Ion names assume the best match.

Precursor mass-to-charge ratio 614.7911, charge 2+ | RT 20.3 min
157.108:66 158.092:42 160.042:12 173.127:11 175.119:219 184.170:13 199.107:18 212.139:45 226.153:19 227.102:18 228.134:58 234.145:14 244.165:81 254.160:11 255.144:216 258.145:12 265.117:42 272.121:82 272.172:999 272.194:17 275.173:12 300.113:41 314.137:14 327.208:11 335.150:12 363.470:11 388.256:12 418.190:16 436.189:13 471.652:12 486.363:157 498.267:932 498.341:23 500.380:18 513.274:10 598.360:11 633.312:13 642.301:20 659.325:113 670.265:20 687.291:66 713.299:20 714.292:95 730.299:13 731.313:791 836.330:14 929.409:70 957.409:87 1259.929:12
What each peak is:
272.172,y2+
498.267,y4+
731.313,b6+
175.119,y1+
255.144,y2-NH3+
714.292,b6-NH3+
957.409,b8+
929.409,a8+
157.108,y1-H2O+
158.092,y1-NH3+
300.113,b2-NH3+
713.299,b6-H2O+
227.102,internal PE
199.107,internal TP
418.190,b3+
314.137,internal PTD
254.160,y2-H2O+
Candidates, best first:
* RC(cam)TPTDPEPR 0.90
Modifications: carbamidomethylation on C2; Molecular formula: C49H81N17O18S; Calculated monoisotopic mass: 1227.5666 Da; Mass error: +0.8 ppm; Explained intensity: 79%; Cleavages seen: 4 of 9; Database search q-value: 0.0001; Organism: Mus musculus; Measured neutral mass: 1227.568 Da

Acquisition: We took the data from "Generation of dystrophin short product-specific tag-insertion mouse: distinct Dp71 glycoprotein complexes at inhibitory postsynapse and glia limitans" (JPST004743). The biological source of the sample is Mus musculus. Peptides were produced with trypsin as the protease. Run on Q Exactive, fragmented with HCD.